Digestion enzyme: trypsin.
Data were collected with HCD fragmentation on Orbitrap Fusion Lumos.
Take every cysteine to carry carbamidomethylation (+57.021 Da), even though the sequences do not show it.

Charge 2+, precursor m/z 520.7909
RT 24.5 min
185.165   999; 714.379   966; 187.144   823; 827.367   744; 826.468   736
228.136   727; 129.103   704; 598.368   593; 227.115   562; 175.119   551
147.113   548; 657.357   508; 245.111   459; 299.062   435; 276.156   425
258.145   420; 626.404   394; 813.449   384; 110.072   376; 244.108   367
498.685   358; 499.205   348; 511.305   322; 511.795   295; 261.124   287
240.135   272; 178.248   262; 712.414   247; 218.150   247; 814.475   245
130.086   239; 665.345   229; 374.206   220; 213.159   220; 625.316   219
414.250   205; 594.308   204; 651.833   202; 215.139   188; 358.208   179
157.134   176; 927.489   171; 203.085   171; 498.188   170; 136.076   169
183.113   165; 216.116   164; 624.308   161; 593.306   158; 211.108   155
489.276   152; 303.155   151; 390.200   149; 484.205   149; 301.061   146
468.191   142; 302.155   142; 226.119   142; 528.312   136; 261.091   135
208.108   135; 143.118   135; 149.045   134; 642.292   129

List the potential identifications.
LNVGPAVQDK (0.99)

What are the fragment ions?
129.10 (y1-H2O), 130.09 (y1-NH3), 147.11 (y1), 211.11 (b2-NH3), 226.12 (internal GPA), 228.14 (b2), 245.11 (y2-NH3), 390.20 (y3), 657.36 (y6), 714.38 (y7), 813.45 (y8), 927.49 (y9)